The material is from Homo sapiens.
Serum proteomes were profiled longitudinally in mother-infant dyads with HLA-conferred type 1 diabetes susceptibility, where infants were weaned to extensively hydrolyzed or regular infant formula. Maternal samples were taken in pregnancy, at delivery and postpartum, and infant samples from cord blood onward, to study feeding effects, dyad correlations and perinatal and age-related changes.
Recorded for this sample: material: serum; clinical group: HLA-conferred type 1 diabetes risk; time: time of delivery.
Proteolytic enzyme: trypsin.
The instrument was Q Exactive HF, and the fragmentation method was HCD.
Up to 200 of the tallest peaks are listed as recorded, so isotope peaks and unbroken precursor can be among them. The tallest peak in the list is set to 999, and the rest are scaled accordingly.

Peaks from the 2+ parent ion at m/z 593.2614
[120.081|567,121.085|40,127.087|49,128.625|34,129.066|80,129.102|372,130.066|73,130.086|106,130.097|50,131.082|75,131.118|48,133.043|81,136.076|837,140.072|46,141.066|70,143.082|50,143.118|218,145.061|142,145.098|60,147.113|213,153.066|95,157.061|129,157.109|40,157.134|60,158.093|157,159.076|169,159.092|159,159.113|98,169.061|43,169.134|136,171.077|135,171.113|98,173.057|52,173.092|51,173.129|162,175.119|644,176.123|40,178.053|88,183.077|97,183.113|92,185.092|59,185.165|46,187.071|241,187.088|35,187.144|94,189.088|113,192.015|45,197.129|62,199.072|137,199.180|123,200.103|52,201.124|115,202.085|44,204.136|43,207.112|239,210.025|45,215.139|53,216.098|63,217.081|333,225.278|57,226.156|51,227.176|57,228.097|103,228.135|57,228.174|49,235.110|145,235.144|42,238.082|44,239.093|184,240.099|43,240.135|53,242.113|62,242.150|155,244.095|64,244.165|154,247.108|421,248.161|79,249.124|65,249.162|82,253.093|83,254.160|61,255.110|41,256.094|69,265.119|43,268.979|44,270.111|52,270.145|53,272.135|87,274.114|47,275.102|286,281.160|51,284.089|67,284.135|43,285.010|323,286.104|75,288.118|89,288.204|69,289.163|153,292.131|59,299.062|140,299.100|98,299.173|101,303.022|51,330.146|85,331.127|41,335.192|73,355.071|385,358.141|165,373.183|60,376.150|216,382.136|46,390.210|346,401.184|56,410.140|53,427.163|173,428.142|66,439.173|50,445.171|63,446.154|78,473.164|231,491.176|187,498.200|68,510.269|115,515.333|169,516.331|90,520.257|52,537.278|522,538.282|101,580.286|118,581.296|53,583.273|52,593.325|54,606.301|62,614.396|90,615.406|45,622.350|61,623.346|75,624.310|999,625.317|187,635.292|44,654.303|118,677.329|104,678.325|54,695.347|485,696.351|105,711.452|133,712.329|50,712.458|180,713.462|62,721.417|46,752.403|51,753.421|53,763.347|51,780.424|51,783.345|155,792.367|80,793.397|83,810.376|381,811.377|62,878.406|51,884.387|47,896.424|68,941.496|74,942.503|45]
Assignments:
- 175.119: y1
- 289.163: y2
- 390.210: y3
- 537.278: y4
- 624.310: y5
- 695.347: y6
- 810.376: y7
- 275.102: b2
- 376.150: b3
- 491.176: b4
- 157.109: y1-H2O
- 158.093: y1-NH3
- 272.135: y2-NH3
- 373.183: y3-NH3
- 520.257: y4-NH3
- 606.301: y5-H2O
- 677.329: y6-H2O
- 678.325: y6-NH3
- 792.367: y7-H2O
- 358.141: b3-H2O
- 473.164: b4-H2O
- 247.108: a2
- 131.082: internal AS-CO
- 141.066: internal AS-H2O
- 159.076: internal AS
- 187.071: internal DA
- 189.088: internal TD-CO
- 199.072: internal TD-H2O
- 207.112: internal SF-CO
- 216.098: internal TN
- 217.081: internal TD
- 235.110: internal SF
- 249.124: internal FT
- 265.119: internal YT
- 270.111: internal TDA-H2O
- 288.118: internal TDA
- 120.081: Imm-F
- 136.076: Imm-Y
- 121.085: Imm-F M+1
- 176.123: y1 M+1
- 538.282: y4 M+1
- 625.317: y5 M+1
- 696.351: y6 M+1
- 811.377: y7 M+1
Rank 1: [Glu->pyro-Glu]-EYTDASFTNR 75%